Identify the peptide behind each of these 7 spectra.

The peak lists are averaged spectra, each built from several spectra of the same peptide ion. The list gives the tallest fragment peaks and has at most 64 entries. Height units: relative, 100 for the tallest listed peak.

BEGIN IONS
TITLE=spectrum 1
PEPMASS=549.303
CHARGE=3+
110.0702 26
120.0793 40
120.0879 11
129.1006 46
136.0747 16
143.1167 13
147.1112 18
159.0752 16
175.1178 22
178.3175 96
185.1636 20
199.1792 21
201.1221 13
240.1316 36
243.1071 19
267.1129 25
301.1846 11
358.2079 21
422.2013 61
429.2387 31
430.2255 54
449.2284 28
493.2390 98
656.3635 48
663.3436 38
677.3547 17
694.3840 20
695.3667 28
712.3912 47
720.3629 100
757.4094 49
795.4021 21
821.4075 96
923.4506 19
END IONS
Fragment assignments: y8 at 720.3629, y5 at 493.2390, y9 at 821.4075, y4 at 422.2013, y9-CH4SO at 757.4094, y8-CH4SO at 656.3635, b6 at 712.3912, y1-H2O at 129.1006, y7 at 663.3436, b2-H2O at 240.1316, y5-CH4SO at 429.2387, b6-NH3 at 695.3667, y4-CH4SO at 358.2079, b6-H2O at 694.3840, int. NQ at 243.1071, y1 at 147.1112, int. TG at 159.0752, y2-NH3 at 201.1221, y3-CH4SO at 301.1846
Proposed peptides:
1. EKVINQLTGGLAGM[Oxidation]AK [0.90]
Theoretical neutral mass: 1644.8869 Da; Order not fixed by the main ion series: E1-Q6, G10-L11, G13-A15

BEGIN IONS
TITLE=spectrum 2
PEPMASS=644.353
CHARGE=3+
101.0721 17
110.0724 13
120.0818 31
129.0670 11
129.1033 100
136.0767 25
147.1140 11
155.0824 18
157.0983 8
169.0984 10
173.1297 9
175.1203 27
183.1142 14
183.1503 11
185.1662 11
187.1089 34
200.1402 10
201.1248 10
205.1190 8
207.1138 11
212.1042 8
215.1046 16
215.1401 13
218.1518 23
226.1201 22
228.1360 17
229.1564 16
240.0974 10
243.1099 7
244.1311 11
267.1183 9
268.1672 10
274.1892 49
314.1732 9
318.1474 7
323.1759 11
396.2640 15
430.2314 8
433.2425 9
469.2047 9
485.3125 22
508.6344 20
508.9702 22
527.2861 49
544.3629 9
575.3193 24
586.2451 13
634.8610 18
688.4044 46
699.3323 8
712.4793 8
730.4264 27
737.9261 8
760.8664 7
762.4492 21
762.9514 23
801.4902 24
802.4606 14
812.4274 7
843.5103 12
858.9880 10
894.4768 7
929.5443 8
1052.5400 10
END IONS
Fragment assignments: a2 at 187.1089, y1 at 175.1203, y7 at 730.4264, b2 at 215.1046, y8 at 843.5103, y16++ at 858.9880, y5 at 544.3629, y14++ at 737.9261
Proposed peptides:
1. DVIESDKSTLLGEAVAKR [0.90]
Theoretical neutral mass: 1930.0371 Da; Order not fixed by the main ion series: D1-V2, I3-E4, S5-L10, G12-E13, A14-K17

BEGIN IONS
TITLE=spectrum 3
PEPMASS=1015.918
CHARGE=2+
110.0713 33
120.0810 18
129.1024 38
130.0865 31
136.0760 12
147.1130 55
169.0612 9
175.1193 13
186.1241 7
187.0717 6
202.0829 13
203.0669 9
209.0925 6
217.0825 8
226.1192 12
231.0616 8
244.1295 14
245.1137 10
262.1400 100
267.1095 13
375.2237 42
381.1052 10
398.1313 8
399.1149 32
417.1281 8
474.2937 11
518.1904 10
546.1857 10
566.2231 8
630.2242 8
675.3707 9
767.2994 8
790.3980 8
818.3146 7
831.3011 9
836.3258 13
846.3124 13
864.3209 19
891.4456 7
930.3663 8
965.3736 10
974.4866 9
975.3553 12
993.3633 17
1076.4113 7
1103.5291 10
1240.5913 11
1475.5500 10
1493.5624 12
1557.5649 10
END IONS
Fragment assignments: y2 at 262.1400, y1 at 147.1130, y3 at 375.2237, y1-H2O at 129.1024, immonium H at 110.0713, b4-H2O at 399.1149, y1-NH3 at 130.0865, b7 at 864.3209, immonium F at 120.0810, b8 at 993.3633, y2-H2O at 244.1295, int. HE at 267.1095, int. SN at 202.0829, b7-H2O at 846.3124, a7 at 836.3258, b8-H2O at 975.3553, immonium Y at 136.0760, b13-CH4SO at 1493.5624, y11-CH4SO at 1240.5913, y4 at 474.2937, y2-NH3 at 245.1137, b5-H2O at 546.1857, b13 at 1557.5649, y10-CH4SO at 1103.5291, a8 at 965.3736, y9-CH4SO at 974.4866, y6 at 675.3707, int. DS at 203.0669, b2-H2O at 169.0612, y7 at 790.3980, int. N[Deamidated]D at 231.0616, b4 at 417.1281, int. TD at 217.0825, b9-CH4SO at 1076.4113, y8 at 891.4456, b2 at 187.0717
Proposed peptides:
1. EGN[Deamidated]DFYHEM[Oxidation]TDSNVIDK [0.99]
Theoretical neutral mass: 2029.8211 Da; Order not fixed by the main ion series: E1-G2, N3-D4, F5-H7, S12-N13

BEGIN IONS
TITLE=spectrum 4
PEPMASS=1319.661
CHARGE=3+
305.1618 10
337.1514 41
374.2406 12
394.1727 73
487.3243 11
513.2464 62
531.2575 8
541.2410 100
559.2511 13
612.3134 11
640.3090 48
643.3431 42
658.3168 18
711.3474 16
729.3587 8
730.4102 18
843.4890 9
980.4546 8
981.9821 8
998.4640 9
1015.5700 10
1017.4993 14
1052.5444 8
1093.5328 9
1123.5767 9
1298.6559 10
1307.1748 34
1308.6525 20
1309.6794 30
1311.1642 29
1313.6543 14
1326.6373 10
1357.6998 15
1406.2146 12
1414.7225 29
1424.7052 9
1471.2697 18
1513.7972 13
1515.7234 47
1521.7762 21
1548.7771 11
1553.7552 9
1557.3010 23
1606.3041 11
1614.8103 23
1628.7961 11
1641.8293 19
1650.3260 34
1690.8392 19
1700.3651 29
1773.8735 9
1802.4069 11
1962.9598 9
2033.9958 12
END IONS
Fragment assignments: b5-H2O at 541.2410, b4-H2O at 394.1727, b6-H2O at 640.3090, b3-H2O at 337.1514, y24++ at 1307.1748, y31++ at 1650.3260, y11 at 1309.6794, y26++ at 1414.7225, y29++ at 1557.3010, y30++ at 1614.8103, y28++ at 1521.7762, y31-NH3++ at 1641.8293, b6 at 658.3168, y27++ at 1471.2697, y6 at 730.4102, b7-H2O at 711.3474, y25++ at 1357.6998, p-H2O+++ at 1313.6543, y18++ at 1017.4993, b5 at 559.2511, y26-NH3++ at 1406.2146, y18 at 2033.9958, y3 at 374.2406, y4 at 487.3243, y30-NH3++ at 1606.3041, y24-NH3++ at 1298.6559, y9 at 1015.5700, b13-H2O at 1326.6373, y20++ at 1123.5767, y12 at 1424.7052, b10-H2O at 998.4640, y13 at 1553.7552, y7 at 843.4890, y17 at 1962.9598, b7 at 729.3587, a5 at 531.2575, y17++ at 981.9821
Proposed peptides:
1. EPQGFVADATINTPNGVLVASGKHEDMYTAINELINK [0.99]
Theoretical neutral mass: 3955.9626 Da; Order not fixed by the main ion series: E1-F5, P14-V17, L18-V19, S21-H24, M27-Y28, T29-A30, N32-E33, I35-K37

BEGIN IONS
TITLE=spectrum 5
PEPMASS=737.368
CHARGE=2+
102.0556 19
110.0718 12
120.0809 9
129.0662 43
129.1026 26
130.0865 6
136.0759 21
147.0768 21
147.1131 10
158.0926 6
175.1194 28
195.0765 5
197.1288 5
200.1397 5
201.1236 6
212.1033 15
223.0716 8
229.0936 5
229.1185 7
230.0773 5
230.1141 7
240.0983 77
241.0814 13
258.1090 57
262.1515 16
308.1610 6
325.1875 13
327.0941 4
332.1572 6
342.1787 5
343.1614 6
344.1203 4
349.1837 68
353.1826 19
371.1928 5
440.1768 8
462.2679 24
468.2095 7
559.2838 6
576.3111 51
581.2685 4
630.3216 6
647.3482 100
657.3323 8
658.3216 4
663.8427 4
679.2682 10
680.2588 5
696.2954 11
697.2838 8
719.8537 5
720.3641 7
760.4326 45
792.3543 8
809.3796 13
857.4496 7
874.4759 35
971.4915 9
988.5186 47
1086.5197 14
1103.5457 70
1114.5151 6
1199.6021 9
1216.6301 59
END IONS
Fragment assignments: y6 at 647.3482, b2-H2O at 240.0983, y10 at 1103.5457, y3 at 349.1837, y11 at 1216.6301, b2 at 258.1090, y5 at 576.3111, y9 at 988.5186, y7 at 760.4326, y8 at 874.4759, y1 at 175.1194, y4 at 462.2679, a1 at 102.0556, b3-H2O at 353.1826, y2 at 262.1515, y10-NH3 at 1086.5197, b2-NH3 at 241.0814, b7-H2O at 809.3796, b6-H2O at 696.2954, y9-NH3 at 971.4915, y11-NH3 at 1199.6021, b6-NH3 at 697.2838, a2 at 230.1141, int. LD at 229.1185, b4-H2O at 468.2095, y8-NH3 at 857.4496, int. LDN at 343.1614, y1-NH3 at 158.0926, y5-NH3 at 559.2838, int. IS at 201.1236, y6-NH3 at 630.3216, y3-NH3 at 332.1572, int. DN at 230.0773, int. NNL at 342.1787, b3 at 371.1928, int. NN at 229.0936, int. DNN at 344.1203, y12-H2O++ at 663.8427
Proposed peptides:
1. EQLDNNLANISSR [0.99]
Theoretical neutral mass: 1472.7219 Da; Order not fixed by the main ion series: E1-Q2

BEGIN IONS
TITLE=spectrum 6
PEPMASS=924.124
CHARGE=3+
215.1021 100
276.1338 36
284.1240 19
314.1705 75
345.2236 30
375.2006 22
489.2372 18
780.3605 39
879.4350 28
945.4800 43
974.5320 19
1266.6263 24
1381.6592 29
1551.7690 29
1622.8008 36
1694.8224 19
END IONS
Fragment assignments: b2 at 215.1021, b3 at 314.1705, y17++ at 945.4800, y14 at 1622.8008, int. FQ at 276.1338, y13 at 1551.7690, y11 at 1381.6592, y10 at 1266.6263, int. VFQ at 375.2006, y8 at 974.5320, int. YEPV at 489.2372
Proposed peptides:
1. DVVFQYEPVAAGLDYEATLQEEKR [0.90]
Theoretical neutral mass: 2769.3497 Da; Order not fixed by the main ion series: D1-V2, F4-E7, P8-A10, G12-L13, Y15-E16, A17-R24

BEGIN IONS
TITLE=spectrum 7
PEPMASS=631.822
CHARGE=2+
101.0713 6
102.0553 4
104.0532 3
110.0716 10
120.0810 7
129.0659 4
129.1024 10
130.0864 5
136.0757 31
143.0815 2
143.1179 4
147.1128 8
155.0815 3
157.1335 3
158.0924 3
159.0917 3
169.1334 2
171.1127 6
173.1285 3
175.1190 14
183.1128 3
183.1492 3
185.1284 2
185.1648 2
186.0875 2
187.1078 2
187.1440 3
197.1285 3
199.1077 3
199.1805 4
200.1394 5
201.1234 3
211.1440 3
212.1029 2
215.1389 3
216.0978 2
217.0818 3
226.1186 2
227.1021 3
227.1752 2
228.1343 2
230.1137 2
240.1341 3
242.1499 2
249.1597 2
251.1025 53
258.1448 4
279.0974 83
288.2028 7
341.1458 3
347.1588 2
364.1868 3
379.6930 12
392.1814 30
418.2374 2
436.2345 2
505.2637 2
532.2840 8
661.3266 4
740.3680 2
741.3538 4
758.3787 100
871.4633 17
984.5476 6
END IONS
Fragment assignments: y7 at 758.3787, b2 at 279.0974, a2 at 251.1025, immonium Y at 136.0757, b3 at 392.1814, y8 at 871.4633, y1 at 175.1190, y7++ at 379.6930, y5 at 532.2840, y9 at 984.5476, immonium E at 102.0553, int. LL-CO at 199.1805, y7-NH3 at 741.3538, y6 at 661.3266, int. LP-CO at 183.1492, int. PEN at 341.1458, int. PE-CO at 199.1077, int. LP at 211.1440, y1-NH3 at 158.0924, a3 at 364.1868, int. PE at 227.1021, y8++ at 436.2345, y4 at 418.2374, y7-H2O at 740.3680, int. LL at 227.1752, b4 at 505.2637
Proposed peptides:
1. DYLLPENSGVR [0.99]
Theoretical neutral mass: 1261.6303 Da; Order not fixed by the main ion series: D1-Y2, S8-V10

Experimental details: Material from Escherichia coli was analysed. Fragmentation technique: HCD.